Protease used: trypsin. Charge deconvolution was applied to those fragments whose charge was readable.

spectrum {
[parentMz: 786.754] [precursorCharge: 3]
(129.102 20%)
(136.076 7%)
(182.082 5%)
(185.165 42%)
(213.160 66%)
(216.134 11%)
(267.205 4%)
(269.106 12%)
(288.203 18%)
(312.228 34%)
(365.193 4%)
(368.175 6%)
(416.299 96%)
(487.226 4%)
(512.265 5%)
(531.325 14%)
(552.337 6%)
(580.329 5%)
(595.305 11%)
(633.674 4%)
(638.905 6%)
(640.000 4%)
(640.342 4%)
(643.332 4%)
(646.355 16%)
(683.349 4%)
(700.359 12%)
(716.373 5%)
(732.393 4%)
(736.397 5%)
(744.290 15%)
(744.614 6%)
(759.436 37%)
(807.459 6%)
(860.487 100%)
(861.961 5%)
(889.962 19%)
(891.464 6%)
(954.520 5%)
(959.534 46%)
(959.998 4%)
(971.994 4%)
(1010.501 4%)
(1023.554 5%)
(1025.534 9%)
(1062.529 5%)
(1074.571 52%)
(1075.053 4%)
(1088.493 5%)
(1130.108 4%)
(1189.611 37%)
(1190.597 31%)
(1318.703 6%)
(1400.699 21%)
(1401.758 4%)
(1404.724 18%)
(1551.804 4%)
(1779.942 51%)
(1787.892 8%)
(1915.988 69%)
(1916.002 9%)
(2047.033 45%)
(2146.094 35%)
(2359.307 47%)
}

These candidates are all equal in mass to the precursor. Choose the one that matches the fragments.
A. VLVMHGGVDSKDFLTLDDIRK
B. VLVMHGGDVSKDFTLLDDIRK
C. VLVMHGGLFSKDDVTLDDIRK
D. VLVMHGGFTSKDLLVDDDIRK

C, sequence VLVMHGGLFSKDDVTLDDIRK. Compare the matched b and y ions: 14 for A, 13 for B, 23 for C and 12 for D.

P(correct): 0.99
Labelled peaks:
- 129.10: y1-H2O
- 185.17: a2
- 213.16: b2
- 216.13: internal-SK
- 269.11: internal-MH
- 312.23: b3
- 365.19: internal-HGGL
- 368.18: internal-VMH
- 416.30: y3
- 531.33: y4
- 552.34: a5
- 580.33: b5
- 595.31: y10++
- 646.36: y5
- 700.36: b13++
- 759.44: y6
- 807.46: b8
- 860.49: y7
- 889.96: y16++
- 954.52: b9
- 959.53: y8
- 971.99: b18++
- 1023.55: b10-H2O
- 1074.57: y9
- 1130.11: y20++
- 1189.61: y10
- 1404.72: y12
- 1551.80: y13
- 1915.99: y17
- 2047.03: y18
- 2146.09: y19